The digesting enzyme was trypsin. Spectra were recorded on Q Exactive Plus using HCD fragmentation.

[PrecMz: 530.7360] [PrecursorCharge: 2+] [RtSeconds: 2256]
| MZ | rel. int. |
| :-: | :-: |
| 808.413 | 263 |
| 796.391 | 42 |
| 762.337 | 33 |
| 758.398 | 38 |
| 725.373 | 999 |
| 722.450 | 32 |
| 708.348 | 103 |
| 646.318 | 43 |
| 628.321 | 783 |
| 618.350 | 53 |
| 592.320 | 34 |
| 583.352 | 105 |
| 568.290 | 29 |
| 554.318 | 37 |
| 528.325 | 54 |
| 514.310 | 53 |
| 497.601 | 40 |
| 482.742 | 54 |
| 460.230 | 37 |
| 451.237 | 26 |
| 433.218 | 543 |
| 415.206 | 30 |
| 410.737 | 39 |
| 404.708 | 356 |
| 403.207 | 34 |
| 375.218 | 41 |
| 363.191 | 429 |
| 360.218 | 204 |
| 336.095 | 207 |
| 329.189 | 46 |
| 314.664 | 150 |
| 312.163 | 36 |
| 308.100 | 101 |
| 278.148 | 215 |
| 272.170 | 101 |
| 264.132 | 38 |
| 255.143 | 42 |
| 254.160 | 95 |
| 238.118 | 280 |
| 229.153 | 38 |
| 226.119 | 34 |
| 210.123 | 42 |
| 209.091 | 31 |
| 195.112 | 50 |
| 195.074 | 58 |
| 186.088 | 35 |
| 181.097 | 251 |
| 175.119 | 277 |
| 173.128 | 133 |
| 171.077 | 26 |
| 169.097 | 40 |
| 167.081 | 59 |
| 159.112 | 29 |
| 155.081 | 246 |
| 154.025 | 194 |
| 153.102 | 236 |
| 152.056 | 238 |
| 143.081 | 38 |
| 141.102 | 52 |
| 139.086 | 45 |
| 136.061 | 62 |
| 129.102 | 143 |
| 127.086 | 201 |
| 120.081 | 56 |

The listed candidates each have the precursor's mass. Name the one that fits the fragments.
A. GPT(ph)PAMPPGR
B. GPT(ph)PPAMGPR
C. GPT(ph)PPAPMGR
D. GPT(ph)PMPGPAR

B.

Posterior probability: 99%
Fragment annotation:
y1: 175.119
y2: 272.170
y3: 329.189
y4: 460.230
y6: 628.321
y6++: 314.664
y7: 725.373
y7++: 363.191
b2: 155.081
b3: 336.095
y2-H2O: 254.160
y2-NH3: 255.143
y3-NH3: 312.163
y7-NH3: 708.348
y8-H3PO4: 808.413
y8-H3PO4++: 404.708
b3-H3PO4: 238.118
a2: 127.086
a3: 308.100
internal-PA-CO: 141.102
internal-PA: 169.097
internal-PP: 195.112